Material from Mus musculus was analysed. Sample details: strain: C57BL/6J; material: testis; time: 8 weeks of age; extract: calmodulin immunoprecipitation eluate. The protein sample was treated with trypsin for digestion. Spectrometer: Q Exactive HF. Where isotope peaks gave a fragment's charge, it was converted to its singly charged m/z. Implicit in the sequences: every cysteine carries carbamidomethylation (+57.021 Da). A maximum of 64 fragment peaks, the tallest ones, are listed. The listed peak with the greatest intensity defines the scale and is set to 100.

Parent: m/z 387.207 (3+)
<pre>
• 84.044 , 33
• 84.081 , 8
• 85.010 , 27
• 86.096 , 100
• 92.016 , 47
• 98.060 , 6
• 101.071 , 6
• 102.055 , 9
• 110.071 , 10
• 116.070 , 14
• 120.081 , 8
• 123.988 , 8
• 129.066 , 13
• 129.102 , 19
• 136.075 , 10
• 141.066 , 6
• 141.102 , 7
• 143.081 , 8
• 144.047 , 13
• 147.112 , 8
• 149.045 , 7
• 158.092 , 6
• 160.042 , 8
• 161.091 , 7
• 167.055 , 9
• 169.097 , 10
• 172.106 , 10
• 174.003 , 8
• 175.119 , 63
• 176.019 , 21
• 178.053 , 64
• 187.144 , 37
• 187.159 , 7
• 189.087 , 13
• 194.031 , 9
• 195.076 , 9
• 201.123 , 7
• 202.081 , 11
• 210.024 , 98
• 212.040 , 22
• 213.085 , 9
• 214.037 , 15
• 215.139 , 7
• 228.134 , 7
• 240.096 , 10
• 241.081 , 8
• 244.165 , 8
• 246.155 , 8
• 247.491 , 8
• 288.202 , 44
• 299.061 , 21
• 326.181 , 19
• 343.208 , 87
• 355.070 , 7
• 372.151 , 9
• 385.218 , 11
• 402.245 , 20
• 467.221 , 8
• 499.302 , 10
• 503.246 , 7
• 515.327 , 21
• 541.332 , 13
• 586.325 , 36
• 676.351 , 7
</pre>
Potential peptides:
- STSNLASGVPAR (0.99)
Chemical formula: C47H82N16O18
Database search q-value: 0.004
Specificity: one end was not made by the enzyme
Interpreted peaks: 86.096 immonium L/I; 343.208 y3; 175.119 y1; 586.325 y6; 326.181 y3-NH3; 189.087 b2; 172.106 y3 2+; 499.302 y5; 372.151 b4-H2O; 246.155 y2; 161.091 a2; 503.246 b5; 158.092 y1-NH3